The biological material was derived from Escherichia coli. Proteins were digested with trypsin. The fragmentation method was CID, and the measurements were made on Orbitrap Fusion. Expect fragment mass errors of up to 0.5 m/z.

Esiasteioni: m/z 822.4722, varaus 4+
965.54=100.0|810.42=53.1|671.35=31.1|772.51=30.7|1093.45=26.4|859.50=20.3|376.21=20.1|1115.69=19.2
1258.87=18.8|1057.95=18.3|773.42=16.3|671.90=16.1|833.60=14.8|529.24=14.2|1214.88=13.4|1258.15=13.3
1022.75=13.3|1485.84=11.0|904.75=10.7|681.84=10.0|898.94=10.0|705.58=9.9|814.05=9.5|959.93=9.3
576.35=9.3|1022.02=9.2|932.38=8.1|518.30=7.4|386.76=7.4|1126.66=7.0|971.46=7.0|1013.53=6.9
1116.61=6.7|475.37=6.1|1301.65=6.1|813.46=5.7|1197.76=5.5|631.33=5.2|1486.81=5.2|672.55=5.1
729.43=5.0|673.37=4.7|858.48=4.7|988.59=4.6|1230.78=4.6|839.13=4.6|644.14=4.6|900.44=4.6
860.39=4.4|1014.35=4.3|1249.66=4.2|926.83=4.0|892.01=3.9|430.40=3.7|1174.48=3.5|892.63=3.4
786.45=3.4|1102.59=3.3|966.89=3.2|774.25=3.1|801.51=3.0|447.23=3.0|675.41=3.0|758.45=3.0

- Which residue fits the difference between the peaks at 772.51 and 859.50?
  The gap comes to 86.99. The residue that fits is serine (S), residue mass 87.03.

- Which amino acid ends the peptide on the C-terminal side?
  The residue is lysine (K).

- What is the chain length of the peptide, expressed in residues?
  25 residues in total.

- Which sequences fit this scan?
  #1 (+229.16)-GSQQLQLK(+229.16)PGESAFIAANESPVTVK(+229.16) (near certain, 99%)

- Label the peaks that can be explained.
  y1+ at 376.21; y5++ at 386.76; y6++ at 430.40; y2+ at 475.37; y3+ at 576.35; b8++ at 671.35; y4+ at 675.41; y5+ at 772.51; y5+ M+1 at 773.42; y6+ at 859.50; y6+ M+1 at 860.39; b13++ at 892.01; b14++ at 965.54; y7+ at 988.59; b15++ at 1022.02; b16++ at 1057.95; b17++ at 1093.45; y8+ at 1102.59; b19++ at 1214.88; b20++ at 1258.15

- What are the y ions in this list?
  y1, y2, y3, y4, y5, y6, y7 and y8.